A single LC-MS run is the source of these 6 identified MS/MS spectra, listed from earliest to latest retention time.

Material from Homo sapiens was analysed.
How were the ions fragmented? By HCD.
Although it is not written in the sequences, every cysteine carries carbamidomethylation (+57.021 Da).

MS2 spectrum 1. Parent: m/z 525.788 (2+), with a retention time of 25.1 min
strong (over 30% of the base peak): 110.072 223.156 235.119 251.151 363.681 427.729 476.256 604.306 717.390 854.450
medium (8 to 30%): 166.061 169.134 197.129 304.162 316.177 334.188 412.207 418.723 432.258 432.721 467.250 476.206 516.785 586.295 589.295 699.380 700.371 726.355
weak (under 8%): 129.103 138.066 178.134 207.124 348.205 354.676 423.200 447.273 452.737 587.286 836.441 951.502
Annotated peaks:
432.258,y3
604.306,y5
717.390,y6
854.450,y7
427.729,y7^2+
951.502,y8
476.256,y8^2+
197.129,b2
334.188,b3
447.273,b4
452.737,b8^2+
129.103,y1-H2O
586.295,y5-H2O
699.380,y6-H2O
700.371,y6-NH3
836.441,y7-H2O
418.723,y7-H2O^2+
467.250,y8-H2O^2+
316.177,b3-H2O
169.134,a2
516.785,p-H2O^2+
207.124,int(PH-CO)
223.156,int(HL-CO)
235.119,int(PH)
251.151,int(HL)
348.205,int(PHL)
423.200,int(HLGD)
110.072,immonium H
Shortlist:
#1 VPHLGDREK (0.99)

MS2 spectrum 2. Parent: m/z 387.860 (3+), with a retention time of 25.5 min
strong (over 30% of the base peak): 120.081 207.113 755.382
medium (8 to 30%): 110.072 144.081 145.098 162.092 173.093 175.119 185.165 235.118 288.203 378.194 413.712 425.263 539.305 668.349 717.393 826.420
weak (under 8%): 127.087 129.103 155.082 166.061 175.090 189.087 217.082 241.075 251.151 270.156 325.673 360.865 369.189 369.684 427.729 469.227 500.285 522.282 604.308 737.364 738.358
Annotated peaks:
175.119,y1
288.203,y2
425.263,y3
539.305,y4
270.156,y4^2+
668.349,y5
755.382,y6
378.194,y6^2+
826.420,y7
413.712,y7^2+
522.282,y4-NH3
325.673,y5-H2O^2+
737.364,y6-H2O
738.358,y6-NH3
369.189,y6-H2O^2+
369.684,y6-NH3^2+
207.113,a2
145.098,int(TA-CO)
155.082,int(TA-H2O)
173.093,int(TA)
189.087,int(SE-CO)
217.082,int(SE)
251.151,int(HL)
110.072,immonium H
120.081,immonium F
Shortlist:
#1 SFTASENHLR (0.99)

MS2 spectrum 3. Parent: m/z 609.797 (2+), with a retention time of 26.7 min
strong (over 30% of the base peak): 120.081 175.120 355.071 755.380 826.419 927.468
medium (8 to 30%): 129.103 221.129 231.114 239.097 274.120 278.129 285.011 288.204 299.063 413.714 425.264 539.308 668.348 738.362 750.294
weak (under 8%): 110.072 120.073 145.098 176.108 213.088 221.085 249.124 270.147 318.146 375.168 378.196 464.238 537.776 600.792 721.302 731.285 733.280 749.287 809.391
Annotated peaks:
175.120,y1
288.204,y2
425.264,y3
539.308,y4
668.348,y5
755.380,y6
378.196,y6^2+
826.419,y7
413.714,y7^2+
927.468,y8
464.238,y8^2+
537.776,y9^2+
738.362,y6-NH3
809.391,y7-NH3
274.120,b3-H2O
375.168,b4-H2O
600.792,p-H2O^2+
221.129,int(FT-CO)
231.114,int(FT-H2O)
249.124,int(FT)
110.072,immonium H
120.081,immonium F
Shortlist:
#1 GSFTASENHLR (0.99)

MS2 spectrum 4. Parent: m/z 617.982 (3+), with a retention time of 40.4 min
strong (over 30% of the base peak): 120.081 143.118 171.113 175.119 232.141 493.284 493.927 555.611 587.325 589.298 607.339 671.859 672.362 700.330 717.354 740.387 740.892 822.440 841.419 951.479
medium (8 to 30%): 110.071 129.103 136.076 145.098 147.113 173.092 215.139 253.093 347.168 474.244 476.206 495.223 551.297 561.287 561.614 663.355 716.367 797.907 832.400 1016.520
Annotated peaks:
175.119,y1
232.141,y2
474.244,y4
587.325,y5
716.367,y6
493.284,y8^2+
607.339,y10^2+
671.859,y11^2+
740.387,y12^2+
797.907,y13^2+
841.419,y14^2+
171.113,b2
143.118,a2
253.093,int(DH)
495.223,int(DHEI)
110.071,immonium H
672.362,y11^2+ isotope
740.892,y12^2+ isotope
Shortlist:
#1 GLSDHEIDRLELQNGR (0.99)

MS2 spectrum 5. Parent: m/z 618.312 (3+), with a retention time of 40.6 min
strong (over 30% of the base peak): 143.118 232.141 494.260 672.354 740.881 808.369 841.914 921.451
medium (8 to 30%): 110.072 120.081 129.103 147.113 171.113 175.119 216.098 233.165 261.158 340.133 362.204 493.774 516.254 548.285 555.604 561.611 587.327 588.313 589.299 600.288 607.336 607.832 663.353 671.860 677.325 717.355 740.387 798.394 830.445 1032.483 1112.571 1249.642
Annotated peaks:
175.119,y1
232.141,y2
588.313,y5
717.355,y6
830.445,y7
493.774,y8^2+
607.832,y10^2+
672.354,y11^2+
740.881,y12^2+
798.394,y13^2+
841.914,y14^2+
561.611,y14^3+
171.113,b2
663.353,y11-H2O^2+
143.118,a2
110.072,immonium H
Shortlist:
#1 GLSDHEIDRLELQN[Deamidated]GR (0.98)

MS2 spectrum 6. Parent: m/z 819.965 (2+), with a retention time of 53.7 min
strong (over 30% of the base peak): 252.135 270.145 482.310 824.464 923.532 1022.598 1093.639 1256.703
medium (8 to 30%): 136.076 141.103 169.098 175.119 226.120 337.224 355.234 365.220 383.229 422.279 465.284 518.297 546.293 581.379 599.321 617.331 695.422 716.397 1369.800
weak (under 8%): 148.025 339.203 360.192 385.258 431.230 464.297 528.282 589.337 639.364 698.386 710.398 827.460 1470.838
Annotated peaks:
175.119,y1
385.258,y3
482.310,y4
581.379,y5
695.422,y6
824.464,y7
923.532,y8
1022.598,y9
1093.639,y10
1256.703,y11
1470.838,y13
169.098,b2
270.145,b3
383.229,b4
546.293,b5
617.331,b6
716.397,b7
464.297,y4-H2O
465.284,y4-NH3
252.135,b3-H2O
365.220,b4-H2O
528.282,b5-H2O
599.321,b6-H2O
698.386,b7-H2O
141.103,a2
355.234,a4
518.297,a5
589.337,a6
136.076,immonium Y
Shortlist:
#1 PATLYAVVENVPPLR (0.99)